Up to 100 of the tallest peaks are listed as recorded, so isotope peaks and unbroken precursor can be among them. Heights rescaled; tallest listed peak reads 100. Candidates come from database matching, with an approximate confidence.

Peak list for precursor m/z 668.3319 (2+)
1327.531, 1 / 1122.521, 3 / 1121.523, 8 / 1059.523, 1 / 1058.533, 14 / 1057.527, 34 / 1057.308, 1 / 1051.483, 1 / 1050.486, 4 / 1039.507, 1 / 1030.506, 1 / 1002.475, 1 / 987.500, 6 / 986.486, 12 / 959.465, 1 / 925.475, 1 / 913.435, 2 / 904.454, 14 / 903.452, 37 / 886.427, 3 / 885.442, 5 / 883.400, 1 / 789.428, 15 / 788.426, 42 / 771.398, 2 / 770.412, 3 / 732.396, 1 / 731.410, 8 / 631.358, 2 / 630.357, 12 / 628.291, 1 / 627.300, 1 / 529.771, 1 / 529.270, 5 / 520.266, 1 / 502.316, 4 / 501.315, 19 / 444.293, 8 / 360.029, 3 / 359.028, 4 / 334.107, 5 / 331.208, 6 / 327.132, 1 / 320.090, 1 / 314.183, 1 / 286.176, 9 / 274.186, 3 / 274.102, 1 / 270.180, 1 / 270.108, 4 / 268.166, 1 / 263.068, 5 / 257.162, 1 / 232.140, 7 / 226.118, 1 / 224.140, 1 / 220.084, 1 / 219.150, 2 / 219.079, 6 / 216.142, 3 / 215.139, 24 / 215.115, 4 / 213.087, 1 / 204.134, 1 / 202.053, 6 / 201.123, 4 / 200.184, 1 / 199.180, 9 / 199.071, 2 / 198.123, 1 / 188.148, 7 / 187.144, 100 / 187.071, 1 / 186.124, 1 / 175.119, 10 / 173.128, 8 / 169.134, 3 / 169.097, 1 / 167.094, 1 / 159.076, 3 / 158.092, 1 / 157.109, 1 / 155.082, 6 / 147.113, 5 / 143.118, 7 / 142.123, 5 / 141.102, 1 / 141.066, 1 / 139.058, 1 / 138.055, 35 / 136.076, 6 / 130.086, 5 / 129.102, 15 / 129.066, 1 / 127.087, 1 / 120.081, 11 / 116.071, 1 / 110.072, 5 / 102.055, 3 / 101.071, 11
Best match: TIAM[Oxidation]DGTEGLVRG
Reliability: 99%
Formula: C54H94N16O21S; Error: -0.6 ppm; Bond coverage: 10 of 12; Protein: ATP synthase F(1) complex subunit beta, mitochondrial (ATP5F1B, P06576); Organism: Homo sapiens
Fragment assignments:
102.055: imm. E
141.066: int(GT-H2O)
159.076: int(GT)
187.071: int(EG)
187.144: a2
188.148: a2 13C
215.115: y2-NH3
215.139: b2
216.142: b2 13C
219.079: int(AM[Oxidation])
220.084: int(AM[Oxidation]) 13C
232.140: y2
263.068: int(M[Oxidation]D)
268.166: b3-H2O
270.180: int(GLV)
274.102: int(DGT)
286.176: b3
314.183: y3-NH3
320.090: int(M[Oxidation]DG)
331.208: y3
334.107: int(AM[Oxidation]D)
444.293: y4
501.315: y5
502.316: y5 13C
630.357: y6
631.358: y6 13C
731.410: y7
770.412: y8-H2O
771.398: y8-NH3
788.426: y8
789.428: y8 13C
885.442: y9-H2O
886.427: y9-NH3
903.452: y9
904.454: y9 13C
986.486: y10-CH4SO
1050.486: y10
1051.483: y10 13C
1057.527: y11-CH4SO
1058.533: y11-CH4SO 13C
1121.523: y11
1122.521: y11 13C

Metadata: The material is from Homo sapiens. The sample: strain: HUVEC (primary human umbilical vein endothelial cells); material: endothelial cells; extract: cytoplasmic protein fraction; treatment: untreated control; method: Q Exactive, data-dependent acquisition, label-free. The fragments were produced by HCD.